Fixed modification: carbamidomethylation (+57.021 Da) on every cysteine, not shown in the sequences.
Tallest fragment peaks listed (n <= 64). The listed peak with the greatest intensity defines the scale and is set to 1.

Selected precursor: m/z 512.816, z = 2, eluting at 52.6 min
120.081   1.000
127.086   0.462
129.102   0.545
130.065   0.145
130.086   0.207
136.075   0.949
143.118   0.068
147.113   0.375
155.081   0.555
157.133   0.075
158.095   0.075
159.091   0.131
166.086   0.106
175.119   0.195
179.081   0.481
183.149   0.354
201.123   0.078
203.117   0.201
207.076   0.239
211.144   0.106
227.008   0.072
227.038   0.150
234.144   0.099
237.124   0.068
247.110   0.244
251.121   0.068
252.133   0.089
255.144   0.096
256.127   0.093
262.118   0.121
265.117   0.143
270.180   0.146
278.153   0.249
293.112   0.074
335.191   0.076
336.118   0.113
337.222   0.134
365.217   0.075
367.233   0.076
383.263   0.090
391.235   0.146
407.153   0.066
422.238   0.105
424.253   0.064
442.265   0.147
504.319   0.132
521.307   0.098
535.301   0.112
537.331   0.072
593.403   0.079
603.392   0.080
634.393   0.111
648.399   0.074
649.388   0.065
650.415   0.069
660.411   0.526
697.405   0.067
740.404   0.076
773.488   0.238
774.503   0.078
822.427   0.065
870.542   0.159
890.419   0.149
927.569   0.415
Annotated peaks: 147.113 is y1 +K, 278.153 is y2 +M, 391.235 is y3 +L, 504.319 is y4 +L, 603.392 is y5 +V, 660.411 is y6 +G, 773.488 is y7 +I, 870.542 is y8 +P, 927.569 is y9 +G, 155.081 is b2 +PG, 252.133 is b3 +P, 365.217 is b4 +I, 422.238 is b5 +G, 521.307 is b6 +V, 634.393 is b7 +L, 129.102 is y1-H2O, 130.086 is y1-NH3, 127.086 is a2, 337.222 is a4, 270.180 is int IGV, 367.233 is int PIGV, 383.263 is int IGVL, 593.403 is int PIGVLL
ID: PGPIGVLLMK
Certainty: 0.99
Other candidates: none close
Explained intensity: 43%
Backbone bonds with an ion: 9 of 9
Observed mass: 1023.617 Da

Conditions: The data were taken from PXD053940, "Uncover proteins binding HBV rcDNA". Biological source: Homo sapiens. The sample: strain: HepG2-NTCP-K7; material: cell extract; time: 5 min; extract: streptavidin bead pull-down, urea elution. Peptides were generated by digestion with trypsin. MS2 spectra: HCD, acquired on Orbitrap Exploris 480.